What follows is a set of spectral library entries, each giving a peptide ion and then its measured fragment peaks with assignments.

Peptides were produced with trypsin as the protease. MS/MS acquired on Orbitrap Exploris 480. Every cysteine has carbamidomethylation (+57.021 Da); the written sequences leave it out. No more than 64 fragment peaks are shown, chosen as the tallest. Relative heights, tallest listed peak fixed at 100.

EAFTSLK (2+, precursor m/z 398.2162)
• 110.071 → 14
• 120.081 → 100 = imm(F)
• 129.102 → 46 = y(1)-18
• 130.086 → 24 = y(1)-17
• 132.081 → 6
• 136.076 → 26
• 147.113 → 32 = y(1)
• 155.081 → 16
• 157.133 → 5
• 159.092 → 22
• 165.100 → 4
• 170.060 → 27
• 171.149 → 7
• 173.092 → 8 = a(2)
• 173.128 → 4
• 175.119 → 15
• 177.102 → 10
• 183.076 → 8 = b(2)-18
• 187.144 → 8
• 201.087 → 4 = b(2)
• 201.112 → 6
• 221.129 → 5
• 234.145 → 6
• 244.166 → 7
• 249.124 → 5
• 249.160 → 11
• 259.122 → 5
• 260.197 → 11 = y(2)
• 262.119 → 5
• 285.135 → 6
• 288.203 → 9
• 289.134 → 5
• 302.084 → 4
• 319.111 → 11
• 329.193 → 9
• 334.702 → 5
• 338.183 → 6
• 347.192 → 6
• 347.229 → 27 = y(3)
• 385.219 → 12
• 416.224 → 5
• 448.276 → 47 = y(4)
• 451.266 → 6
• 461.236 → 16
• 500.283 → 7
• 515.280 → 5
• 518.293 → 25
• 542.295 → 9
• 563.327 → 6
• 577.335 → 4 = y(5)-18
• 582.306 → 16
• 595.349 → 39 = y(5)
• 608.303 → 30
• 631.378 → 6
• 679.323 → 7
• 696.349 → 16
• 714.218 → 4
• 732.394 → 6
• 759.404 → 7
• 762.324 → 5
• 777.355 → 19
• 859.376 → 20
• 970.444 → 5
• 987.468 → 10
How sure: 98%